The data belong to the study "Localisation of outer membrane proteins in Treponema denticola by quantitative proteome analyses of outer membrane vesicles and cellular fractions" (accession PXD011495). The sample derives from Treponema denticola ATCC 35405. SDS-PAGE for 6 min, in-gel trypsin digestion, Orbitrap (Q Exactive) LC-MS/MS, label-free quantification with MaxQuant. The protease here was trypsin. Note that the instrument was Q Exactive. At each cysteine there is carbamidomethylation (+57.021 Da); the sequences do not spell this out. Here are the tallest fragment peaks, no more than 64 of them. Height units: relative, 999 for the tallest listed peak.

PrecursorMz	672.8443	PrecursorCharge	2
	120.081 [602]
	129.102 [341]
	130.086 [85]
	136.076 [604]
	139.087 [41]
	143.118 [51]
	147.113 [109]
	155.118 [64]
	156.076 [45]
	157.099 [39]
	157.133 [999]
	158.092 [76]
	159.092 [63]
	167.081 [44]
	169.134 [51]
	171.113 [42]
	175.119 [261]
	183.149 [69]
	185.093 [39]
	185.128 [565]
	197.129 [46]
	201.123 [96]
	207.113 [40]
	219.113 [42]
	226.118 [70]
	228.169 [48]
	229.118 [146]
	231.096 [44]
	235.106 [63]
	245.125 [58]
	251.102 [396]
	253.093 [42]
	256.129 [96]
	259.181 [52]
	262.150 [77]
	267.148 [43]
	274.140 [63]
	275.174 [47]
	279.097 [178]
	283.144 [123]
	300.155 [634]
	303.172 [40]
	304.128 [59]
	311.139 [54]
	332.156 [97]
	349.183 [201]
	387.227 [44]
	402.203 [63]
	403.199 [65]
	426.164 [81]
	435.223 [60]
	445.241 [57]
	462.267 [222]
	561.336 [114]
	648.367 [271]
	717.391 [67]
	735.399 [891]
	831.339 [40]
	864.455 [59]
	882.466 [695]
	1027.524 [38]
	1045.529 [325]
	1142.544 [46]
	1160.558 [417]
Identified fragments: y1 +R at 175.12 | y2 +S at 262.15 | y3 +S at 349.18 | y4 +I at 462.27 | y5 +V at 561.34 | y6 +S at 648.37 | y7 +S at 735.40 | y8 +F at 882.47 | y9 +Y at 1045.53 | y10 +D at 1160.56 | b2 +AL at 185.13 | b3 +D at 300.16 | y1-NH3 at 158.09 | y2-NH3 at 245.13 | y3-NH3 at 332.16 | y4-NH3 at 445.24 | y7-H2O at 717.39 | y8-H2O at 864.46 | y9-H2O at 1027.52 | y10-H2O at 1142.54 | a2 at 157.13 | int IS at 201.12 | int FS-CO at 207.11 | int LD at 229.12 | int FS at 235.11 | int DY-CO at 251.10 | int SSV-H2O at 256.13 | int SSV at 274.14 | int DY at 279.10 | int YF-CO at 283.14 | int YF at 311.14 | int DYF at 426.16 | immonium F at 120.08 | immonium Y at 136.08
Peptide: ALDYFSSVISSR (prob. 0.99)
Modifications: none; Source protein: Uncharacterized protein (TDE_0994, Q73P06); Organism: Treponema denticola; Neutral mass: 1343.674 Da